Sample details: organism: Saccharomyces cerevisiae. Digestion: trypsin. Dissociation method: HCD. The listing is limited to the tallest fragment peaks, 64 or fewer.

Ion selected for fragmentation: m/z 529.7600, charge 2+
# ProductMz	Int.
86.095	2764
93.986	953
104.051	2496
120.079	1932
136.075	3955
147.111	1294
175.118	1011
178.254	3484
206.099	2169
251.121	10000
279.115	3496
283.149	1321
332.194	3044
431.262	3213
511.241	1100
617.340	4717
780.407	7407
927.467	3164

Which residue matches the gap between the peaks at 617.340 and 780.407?
The distance between the peaks is 163.067, which fits the residue mass of tyrosine (Y), 163.063.

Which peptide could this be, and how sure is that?
MFYWVNAK
Reliability: confident

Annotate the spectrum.
104.05 = imm. M; 120.08 = imm. F; 136.08 = imm. Y; 147.11 = y1; 251.12 = a2; 279.12 = b2; 332.19 = y3; 431.26 = y4; 617.34 = y5; 780.41 = y6; 927.47 = y7

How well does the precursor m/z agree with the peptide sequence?
The error is -0.1 ppm, given a calculated m/z of 529.7600.

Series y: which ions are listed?
y1, y3, y4, y5, y6 and y7.

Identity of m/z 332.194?
m/z 332.194 = y3; the last 3 residues (NAK), charge 1+.

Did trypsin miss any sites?
Missed sites: 0.